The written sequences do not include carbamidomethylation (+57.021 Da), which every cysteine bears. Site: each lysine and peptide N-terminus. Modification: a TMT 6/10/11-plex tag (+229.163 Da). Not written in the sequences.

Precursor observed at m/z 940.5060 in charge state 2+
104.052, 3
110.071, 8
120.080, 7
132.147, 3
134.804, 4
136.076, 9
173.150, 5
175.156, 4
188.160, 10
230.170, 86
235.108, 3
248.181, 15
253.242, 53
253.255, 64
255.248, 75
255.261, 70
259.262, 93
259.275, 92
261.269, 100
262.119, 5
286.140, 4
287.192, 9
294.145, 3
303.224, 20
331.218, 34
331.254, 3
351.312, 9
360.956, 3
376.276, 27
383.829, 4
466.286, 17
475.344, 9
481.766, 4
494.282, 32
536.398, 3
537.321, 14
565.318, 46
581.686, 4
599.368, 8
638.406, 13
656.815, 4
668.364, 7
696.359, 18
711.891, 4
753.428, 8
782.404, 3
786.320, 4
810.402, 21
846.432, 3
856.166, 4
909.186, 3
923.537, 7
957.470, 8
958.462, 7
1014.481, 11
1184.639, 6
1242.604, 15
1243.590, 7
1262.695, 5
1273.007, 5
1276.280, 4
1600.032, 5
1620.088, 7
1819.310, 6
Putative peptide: TYAMNFGLDYVK
Posterior probability: 0.99
Runners-up: none in contention
Mods: only the fixed ones; Formula: C82[13C]8H136N16[15N]2O23S; Calculated monoisotopic mass: 1878.9956 Da; Mass error: +1.0 ppm; Share of listed intensity explained: 36%; Bonds covered: 10 of 11; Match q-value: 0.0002; Source protein: Acyl-coenzyme A oxidase (MGAL_10B014494, A0A8B6F498); Position in protein: 387-398; Residues whose order the peaks leave open: G7-L8
Ion assignments: y1 = 376.276 | y2 = 475.344 | y3 = 638.406 | y4 = 753.428 | y6 = 923.537 | b1 = 331.218 | b2 = 494.282 | b3 = 565.318 | b4 = 696.359 | b5 = 810.402 | b6 = 957.470 | b9 = 1242.604 | a1 = 303.224 | a2 = 466.286 | a3 = 537.321 | a4 = 668.364 | a5 = 782.404 | internal-GLD = 286.140 | imm M = 104.052 | imm F = 120.080 | imm Y = 136.076 | cleaved tag = 230.170

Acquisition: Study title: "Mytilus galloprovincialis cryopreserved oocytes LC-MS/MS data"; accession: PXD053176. Derived from Mytilus galloprovincialis. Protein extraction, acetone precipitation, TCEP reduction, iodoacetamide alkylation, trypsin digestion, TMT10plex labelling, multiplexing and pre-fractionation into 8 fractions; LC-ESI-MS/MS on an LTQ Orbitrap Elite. Protein digestion was performed with trypsin. MS/MS acquired on LTQ Orbitrap Elite.